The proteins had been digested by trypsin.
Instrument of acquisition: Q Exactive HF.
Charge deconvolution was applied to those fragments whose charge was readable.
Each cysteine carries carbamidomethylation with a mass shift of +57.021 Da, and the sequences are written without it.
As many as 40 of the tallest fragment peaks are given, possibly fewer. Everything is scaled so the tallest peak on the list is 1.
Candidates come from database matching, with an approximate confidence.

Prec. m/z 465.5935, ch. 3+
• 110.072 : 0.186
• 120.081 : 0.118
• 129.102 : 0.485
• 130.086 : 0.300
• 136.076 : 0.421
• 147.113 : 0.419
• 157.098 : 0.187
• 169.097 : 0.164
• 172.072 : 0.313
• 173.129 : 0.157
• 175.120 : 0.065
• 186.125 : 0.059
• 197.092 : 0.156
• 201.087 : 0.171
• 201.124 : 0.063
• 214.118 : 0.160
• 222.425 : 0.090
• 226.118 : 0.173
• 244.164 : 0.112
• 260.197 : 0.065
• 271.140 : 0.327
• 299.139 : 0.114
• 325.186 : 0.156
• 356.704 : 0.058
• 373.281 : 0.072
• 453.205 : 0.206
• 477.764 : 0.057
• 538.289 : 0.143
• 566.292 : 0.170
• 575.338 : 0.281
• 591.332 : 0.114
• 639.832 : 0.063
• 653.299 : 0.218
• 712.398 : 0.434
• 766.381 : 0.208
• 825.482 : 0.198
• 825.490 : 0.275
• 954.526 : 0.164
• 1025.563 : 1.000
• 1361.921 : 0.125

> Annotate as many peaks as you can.
Imm-H: 110.072
y1-H2O+: 129.102
y1-NH3+: 130.086
y1+: 147.113
internal GV: 157.098
internal NG: 172.072
a2+: 186.125
b2-NH3+: 197.092
internal AE: 201.087
b2+: 214.118
y2+: 260.197
b3+: 271.140
y6++: 356.704
y3+: 373.281
internal LHSD: 453.205
y8++: 477.764
y5+: 575.338
y11++: 591.332
y12-NH3++: 639.832
y6+: 712.398
y7+: 825.482
y8+: 954.526
y9+: 1025.563

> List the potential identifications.
  VNGVAELHSDLIK - almost certain, 99%

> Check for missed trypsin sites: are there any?
No missed sites.

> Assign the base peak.
Peak at m/z 1025.563, assigned y9+: the last 9 residues (AELHSDLIK), charge 1+.

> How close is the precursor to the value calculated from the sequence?
By calculation the m/z is 465.5928, which means an error of +1.5 ppm.